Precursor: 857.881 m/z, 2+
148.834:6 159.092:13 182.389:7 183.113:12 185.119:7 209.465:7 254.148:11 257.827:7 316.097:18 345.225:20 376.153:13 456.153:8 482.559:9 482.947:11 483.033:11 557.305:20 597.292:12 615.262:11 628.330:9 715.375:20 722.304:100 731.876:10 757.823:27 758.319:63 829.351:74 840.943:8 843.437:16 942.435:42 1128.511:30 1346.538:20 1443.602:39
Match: LSAPGC[Carboxymethyl]WLAC[Carboxymethyl]TSFSR
Match probability: 0.99
Mods: carboxymethylation on C6 and carboxymethylation on C10
Theoretical neutral mass: 1713.7491 Da
Explained intensity: 69%
Bond coverage: 7 of 14
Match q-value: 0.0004
Protein: Proteolipid protein 2 (Plp2, Q9R1Q7)
Species: Mus musculus
Precursor neutral mass: 1713.747 Da
Peak identities: 159.092 = immonium W | 183.113 = b2-H2O+ | 254.148 = b3-H2O+ | 316.097 = int. PGC[Carboxymethyl] | 615.262 = int. PGC[Carboxymethyl]WL | 722.304 = y12++ | 757.823 = y13++ | 758.319 = y6+ | 829.351 = y7+ | 942.435 = y8+ | 1128.511 = y9+ | 1346.538 = y11+ | 1443.602 = y12+

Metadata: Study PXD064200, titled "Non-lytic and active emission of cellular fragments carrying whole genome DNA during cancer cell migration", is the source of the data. The sample was taken from Mus musculus. Digestion of the proteins employed trypsin. Mass spectrometer: Orbitrap Fusion.